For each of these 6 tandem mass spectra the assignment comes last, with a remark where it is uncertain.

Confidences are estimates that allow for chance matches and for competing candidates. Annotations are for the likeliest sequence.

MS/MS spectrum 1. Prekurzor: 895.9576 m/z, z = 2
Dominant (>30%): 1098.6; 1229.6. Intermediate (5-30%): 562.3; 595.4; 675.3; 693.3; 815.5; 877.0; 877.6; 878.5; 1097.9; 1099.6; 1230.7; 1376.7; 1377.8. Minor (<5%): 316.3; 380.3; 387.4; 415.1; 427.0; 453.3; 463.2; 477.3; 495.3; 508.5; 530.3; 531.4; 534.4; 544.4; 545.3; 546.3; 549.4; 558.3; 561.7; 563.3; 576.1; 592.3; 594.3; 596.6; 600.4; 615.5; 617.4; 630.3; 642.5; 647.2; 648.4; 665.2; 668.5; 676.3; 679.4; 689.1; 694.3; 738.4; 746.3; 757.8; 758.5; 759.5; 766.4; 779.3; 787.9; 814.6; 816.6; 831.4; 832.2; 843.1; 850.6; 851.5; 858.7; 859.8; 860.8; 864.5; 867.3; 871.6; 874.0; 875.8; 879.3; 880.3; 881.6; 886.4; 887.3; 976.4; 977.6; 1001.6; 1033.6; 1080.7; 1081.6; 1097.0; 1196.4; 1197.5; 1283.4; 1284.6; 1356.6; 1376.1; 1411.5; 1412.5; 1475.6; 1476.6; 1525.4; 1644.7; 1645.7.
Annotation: 1098.6 is y11, 1229.6 is y12, 1099.6 is y11 M+1, 693.3 is b6, 1376.7 is y13, 675.3 is b6-18, 815.5 is y8, 1230.7 is y12 M+1, 562.3 is b5, 595.4 is y6, 1377.8 is y13 M+1, 694.3 is b6 M+1, 976.4 is b9, 1196.4 is b11, 676.3 is b6-18 M+1, 544.4 is b5-18, 758.5 is y7, 415.1 is b4, 738.4 is y14^2, 871.6 is b8-18, 316.3 is b3, 1080.7 is y11-18, 816.6 is y8 M+1, 1197.5 is b11 M+1, 759.5 is y7 M+1, 977.6 is b9 M+1, 563.3 is b5 M+1, 545.3 is b5-18 M+1, 596.6 is y6 M+1
Top candidate: TDVVFMPVSGYSGANLK[Label:13C(6)] (99%)
Modified residues: a heavy SILAC label on K17
Precursor error: -0.5 ppm
Species: Saccharomyces cerevisiae
Residues whose order the peaks leave open: T1-V3, P7-S9, S12-K17

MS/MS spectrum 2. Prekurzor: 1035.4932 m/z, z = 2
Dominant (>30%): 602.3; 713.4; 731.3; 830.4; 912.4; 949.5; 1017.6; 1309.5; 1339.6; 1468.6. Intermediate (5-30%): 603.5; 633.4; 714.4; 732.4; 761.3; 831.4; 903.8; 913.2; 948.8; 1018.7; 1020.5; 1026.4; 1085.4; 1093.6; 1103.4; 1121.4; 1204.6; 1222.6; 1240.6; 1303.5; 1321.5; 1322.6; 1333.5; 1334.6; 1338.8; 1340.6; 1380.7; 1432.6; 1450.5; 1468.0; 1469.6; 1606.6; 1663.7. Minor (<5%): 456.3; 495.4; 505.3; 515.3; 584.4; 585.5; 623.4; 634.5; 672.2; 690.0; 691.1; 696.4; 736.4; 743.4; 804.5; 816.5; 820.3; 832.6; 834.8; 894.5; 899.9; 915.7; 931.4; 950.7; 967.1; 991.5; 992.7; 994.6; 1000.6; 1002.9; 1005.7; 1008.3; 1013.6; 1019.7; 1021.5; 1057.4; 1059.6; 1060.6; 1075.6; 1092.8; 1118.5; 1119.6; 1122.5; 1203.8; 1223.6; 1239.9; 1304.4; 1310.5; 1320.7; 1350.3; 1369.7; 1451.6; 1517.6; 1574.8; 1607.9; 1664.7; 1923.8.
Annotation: 912.4 is y17^2, 830.4 is b8-18, 949.5 is y8, 1309.5 is y12, 1121.4 is y10 or b11, 1222.6 is y11, 1663.7 is y16, 1020.5 is y9, 1606.6 is y15, 761.3 is b7, 1333.5 is b13, 1380.7 is y13, 1204.6 is y11-18, 831.4 is b8-18 M+1, 1334.6 is b13 M+1, 1310.5 is y12 M+1, 1021.5 is y9 M+1, 1223.6 is y11 M+1, 950.7 is y8 M+1, 1664.7 is y16 M+1, 743.4 is b7-18, 820.3 is a8, 672.2 is b6-18
Top candidate: FVC[Carbamidomethyl]GPEASTTALVEPNEDK[Label:13C(6)] (99%)
Modified residues: carbamidomethylation on C3 and a heavy SILAC label on K19
Precursor error: -0.0 ppm
Species: Saccharomyces cerevisiae
Residues whose order the peaks leave open: F1-V2, P5-E6, L12-V13, E14-K19

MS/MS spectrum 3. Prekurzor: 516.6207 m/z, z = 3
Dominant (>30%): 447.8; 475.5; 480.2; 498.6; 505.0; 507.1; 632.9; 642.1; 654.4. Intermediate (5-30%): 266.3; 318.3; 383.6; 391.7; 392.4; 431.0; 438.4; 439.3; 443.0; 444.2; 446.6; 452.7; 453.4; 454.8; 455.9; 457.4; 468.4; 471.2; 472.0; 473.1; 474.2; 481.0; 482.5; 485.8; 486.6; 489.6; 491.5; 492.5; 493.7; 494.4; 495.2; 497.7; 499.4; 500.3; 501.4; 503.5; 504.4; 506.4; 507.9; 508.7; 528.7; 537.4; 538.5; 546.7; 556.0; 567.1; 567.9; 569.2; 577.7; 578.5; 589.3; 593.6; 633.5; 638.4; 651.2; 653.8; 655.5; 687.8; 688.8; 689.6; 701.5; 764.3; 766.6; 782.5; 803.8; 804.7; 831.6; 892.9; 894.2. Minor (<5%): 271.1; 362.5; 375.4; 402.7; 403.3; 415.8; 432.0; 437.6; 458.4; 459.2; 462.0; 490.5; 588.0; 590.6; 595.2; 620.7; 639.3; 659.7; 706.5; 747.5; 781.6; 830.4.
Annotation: 632.9 is b11-18^2, 654.4 is y6, 642.1 is b11^2, 475.5 is b4, 447.8 is b7^2, 638.4 is b5, 537.4 is y9^2, 266.3 is y2, 782.5 is y7, 491.5 is b8^2, 482.5 is b8-18^2, 766.6 is b6, 438.4 is y4, 455.9 is y8^2, 556.0 is b9^2, 655.5 is y6 M+1, 639.3 is b5 M+1
Top candidate: K[Label:13C(6)]LNIYQQSEGDLK[Label:13C(6)] (99%)
Modified residues: a heavy SILAC label on K1 and a heavy SILAC label on K13
Precursor error: +0.6 ppm
Species: Saccharomyces cerevisiae
Residues whose order the peaks leave open: K1-I4, G10-D11, L12-K13

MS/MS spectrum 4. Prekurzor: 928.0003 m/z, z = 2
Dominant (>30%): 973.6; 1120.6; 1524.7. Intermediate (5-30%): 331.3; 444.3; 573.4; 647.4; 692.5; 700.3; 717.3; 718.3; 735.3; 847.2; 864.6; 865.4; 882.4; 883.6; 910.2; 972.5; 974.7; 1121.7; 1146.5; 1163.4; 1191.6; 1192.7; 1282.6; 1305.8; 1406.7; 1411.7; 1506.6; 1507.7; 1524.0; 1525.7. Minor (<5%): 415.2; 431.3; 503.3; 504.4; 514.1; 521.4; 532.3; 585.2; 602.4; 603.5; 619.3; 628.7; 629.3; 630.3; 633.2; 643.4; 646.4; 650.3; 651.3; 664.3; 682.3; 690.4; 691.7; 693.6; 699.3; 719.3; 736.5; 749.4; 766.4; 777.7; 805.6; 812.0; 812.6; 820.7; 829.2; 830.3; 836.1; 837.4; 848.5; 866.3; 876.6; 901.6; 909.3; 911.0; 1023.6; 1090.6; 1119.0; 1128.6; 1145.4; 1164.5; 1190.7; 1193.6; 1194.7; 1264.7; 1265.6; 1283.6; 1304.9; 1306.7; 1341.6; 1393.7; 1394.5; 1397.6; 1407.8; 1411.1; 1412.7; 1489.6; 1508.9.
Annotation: 973.6 is y9, 1120.6 is y10, 882.4 is b8, 692.5 is y6, 974.7 is y9 M+1, 865.4 is b8-17, 1121.7 is y10 M+1, 735.3 is b7, 718.3 is b7-17, 1191.6 is y11, 864.6 is b8-18, 1163.4 is b11, 1146.5 is b11-17, 1406.7 is y13, 1305.8 is y12, 717.3 is b7-18, 1192.7 is y11 M+1, 647.4 is b6-17, 883.6 is b8 M+1, 866.3 is b8-17 M+1, 1145.4 is b11-18, 693.6 is y6 M+1, 664.3 is b6, 1407.8 is y13 M+1, 1306.7 is y12 M+1, 805.6 is y7, 1164.5 is b11 M+1, 876.6 is y8, 646.4 is b6-18, 532.3 is b5-18, 719.3 is b7-17 M+1
Top candidate: VDSFTNAFPAILEIPSK[Label:13C(6)] (99%)
Modified residues: a heavy SILAC label on K17
Precursor error: -0.5 ppm
Species: Saccharomyces cerevisiae
Residues whose order the peaks leave open: V1-F4, L12-K17

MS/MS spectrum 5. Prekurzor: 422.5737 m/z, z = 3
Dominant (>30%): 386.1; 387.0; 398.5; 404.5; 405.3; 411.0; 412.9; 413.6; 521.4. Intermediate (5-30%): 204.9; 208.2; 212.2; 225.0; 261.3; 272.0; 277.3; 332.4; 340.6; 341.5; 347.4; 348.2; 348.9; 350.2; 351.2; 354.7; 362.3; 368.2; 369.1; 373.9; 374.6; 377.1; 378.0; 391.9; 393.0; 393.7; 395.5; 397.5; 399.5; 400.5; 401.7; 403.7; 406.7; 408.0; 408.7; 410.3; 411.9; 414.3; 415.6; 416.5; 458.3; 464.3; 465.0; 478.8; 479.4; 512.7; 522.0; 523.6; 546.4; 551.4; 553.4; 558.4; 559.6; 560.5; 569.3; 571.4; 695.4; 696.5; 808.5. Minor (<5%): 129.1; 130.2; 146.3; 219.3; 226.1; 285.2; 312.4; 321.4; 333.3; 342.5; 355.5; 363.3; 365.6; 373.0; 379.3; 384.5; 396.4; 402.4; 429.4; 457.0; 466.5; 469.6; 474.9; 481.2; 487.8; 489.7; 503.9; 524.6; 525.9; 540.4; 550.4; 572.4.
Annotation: no ion series assigned
Top candidate: none found

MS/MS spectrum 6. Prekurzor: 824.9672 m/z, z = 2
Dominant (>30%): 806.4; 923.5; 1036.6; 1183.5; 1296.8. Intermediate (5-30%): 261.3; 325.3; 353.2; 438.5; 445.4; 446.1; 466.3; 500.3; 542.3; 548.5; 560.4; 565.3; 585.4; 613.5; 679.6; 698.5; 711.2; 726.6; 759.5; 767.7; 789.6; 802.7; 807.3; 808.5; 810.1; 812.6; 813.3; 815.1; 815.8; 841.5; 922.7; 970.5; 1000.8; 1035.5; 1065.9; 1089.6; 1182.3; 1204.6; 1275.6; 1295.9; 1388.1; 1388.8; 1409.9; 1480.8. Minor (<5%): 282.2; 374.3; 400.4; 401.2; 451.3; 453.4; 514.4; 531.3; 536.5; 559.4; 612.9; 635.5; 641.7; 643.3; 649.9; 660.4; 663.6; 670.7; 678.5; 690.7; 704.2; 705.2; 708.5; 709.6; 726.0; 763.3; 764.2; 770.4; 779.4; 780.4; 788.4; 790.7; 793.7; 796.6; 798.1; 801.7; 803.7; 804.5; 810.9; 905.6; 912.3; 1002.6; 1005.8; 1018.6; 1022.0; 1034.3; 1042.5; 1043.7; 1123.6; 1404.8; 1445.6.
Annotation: 1183.5 is y11, 1296.8 is y12, 923.5 is y9, 1036.6 is y10, 726.6 is b7, 808.5 is y8, 815.8 is precursor-18^2, 466.3 is b5, 613.5 is b6, 353.2 is b4, 679.6 is y7, 789.6 is y15^2, 1409.9 is y13, 325.3 is a4, 970.5 is b9, 585.4 is a6, 698.5 is a7, 1480.8 is y14, 841.5 is b8, 708.5 is b7-18, 1018.6 is y10-18, 451.3 is y5
Top candidate: APAIIFIDELDAIGGK[Label:13C(6)] (99%)
Modified residues: a heavy SILAC label on K16
Precursor error: +1.2 ppm
Species: Saccharomyces cerevisiae
Residues whose order the peaks leave open: L10-D11, A12-K16

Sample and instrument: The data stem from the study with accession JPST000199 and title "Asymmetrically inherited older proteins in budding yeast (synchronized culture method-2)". The biological source of the sample is Saccharomyces cerevisiae. The study seeks yeast proteins whose older copies are preferentially retained by mother cells at division, which may contribute to replicative aging. Virgin G1 cells were grown through one synchronized cycle while newly synthesized proteins were labelled with stable-isotope amino acids; mother and daughter cells were then separated and their proteomes analysed in three datasets, each fractionated. The enzyme used for digestion was trypsin. The instrument used was LTQ Orbitrap. Fragment masses are of low resolution, good to about 0.5 m/z.